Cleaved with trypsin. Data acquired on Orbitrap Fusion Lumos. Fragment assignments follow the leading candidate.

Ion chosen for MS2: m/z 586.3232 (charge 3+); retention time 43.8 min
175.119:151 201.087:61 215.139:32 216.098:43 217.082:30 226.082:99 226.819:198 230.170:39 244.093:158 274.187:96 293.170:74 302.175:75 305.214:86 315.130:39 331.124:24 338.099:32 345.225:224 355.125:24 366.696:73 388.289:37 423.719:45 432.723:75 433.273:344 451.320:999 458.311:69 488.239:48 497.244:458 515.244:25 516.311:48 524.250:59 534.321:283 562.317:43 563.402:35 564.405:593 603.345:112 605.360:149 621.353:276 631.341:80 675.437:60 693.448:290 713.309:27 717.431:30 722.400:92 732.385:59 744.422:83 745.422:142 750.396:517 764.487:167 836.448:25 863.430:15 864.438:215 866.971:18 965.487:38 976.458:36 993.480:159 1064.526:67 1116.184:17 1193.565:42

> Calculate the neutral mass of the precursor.
It is 1755.948 Da, since (m/z − 1.00728) × 3 gives that value.

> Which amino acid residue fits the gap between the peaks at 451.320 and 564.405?
The observed gap, 113.085, agrees with the residue mass of leucine or isoleucine (L/I), 113.084.

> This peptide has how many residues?
10 residues.

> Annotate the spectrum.
451.320 (y1 +K(tmtpro)); 564.405 (y2 +L); 693.448 (y3 +E); 764.487 (y4 +A); 433.273 (b1 +(tmtpro)-Q); 534.321 (b2 +T); 621.353 (b3 +S); 750.396 (b4 +Q(deam)); 864.438 (b5 +N); 993.480 (b6 +E); 1064.526 (b7 +A); 1193.565 (b8 +E); 675.437 (y3-H2O); 516.311 (b2-H2O); 603.345 (b3-H2O); 732.385 (b4-H2O); 976.458 (b6-NH3); 722.400 (a4); 836.448 (a5); 965.487 (a6); 201.087 (int EA); 216.098 (int Q(deam)N-CO); 217.082 (int SQ(deam)); 244.093 (int Q(deam)N); 315.130 (int NEA); 331.124 (int SQ(deam)N); 305.214 (intact tag)

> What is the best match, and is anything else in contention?
1. (tmtpro)-QTSQ(deam)NEAELK(tmtpro), 98%

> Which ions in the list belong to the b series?
b1, b2, b3, b4, b5, b6, b7 and b8.

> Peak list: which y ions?
y1, y2, y3 and y4.